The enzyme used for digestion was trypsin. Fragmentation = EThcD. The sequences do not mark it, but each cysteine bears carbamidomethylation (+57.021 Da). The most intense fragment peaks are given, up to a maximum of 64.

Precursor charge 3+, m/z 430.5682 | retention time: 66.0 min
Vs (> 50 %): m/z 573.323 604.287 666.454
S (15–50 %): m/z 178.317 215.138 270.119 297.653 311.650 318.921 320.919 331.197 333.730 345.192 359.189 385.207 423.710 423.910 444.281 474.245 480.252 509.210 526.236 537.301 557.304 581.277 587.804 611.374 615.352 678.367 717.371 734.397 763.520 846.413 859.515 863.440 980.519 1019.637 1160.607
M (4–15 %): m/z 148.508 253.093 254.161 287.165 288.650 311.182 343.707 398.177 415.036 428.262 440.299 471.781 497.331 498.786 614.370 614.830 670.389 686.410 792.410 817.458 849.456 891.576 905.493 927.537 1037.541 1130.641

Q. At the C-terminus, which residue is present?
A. Lysine, K.

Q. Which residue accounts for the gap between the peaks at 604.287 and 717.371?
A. The two peaks differ by 113.084; this matches leucine or isoleucine (L/I), residue mass 113.084.

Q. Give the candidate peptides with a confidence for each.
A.
1. VHGYFIELPSK (confidence 99%)

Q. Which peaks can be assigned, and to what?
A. 254.16 c2, 287.17 y5²⁺, 311.18 c3, 331.20 y3, 343.71 y6²⁺, 359.19 b6²⁺, 423.71 b7²⁺, 428.26 z4, 444.28 y4, 474.25 c4, 480.25 b8²⁺, 557.30 z5, 573.32 y5, 587.80 z10²⁺, 604.29 b5, 670.39 z6, 686.41 y6, 717.37 b6, 734.40 c6, 817.46 z7, 846.41 b7, 863.44 c7, 980.52 z8, 1037.54 z9, 1160.61 c10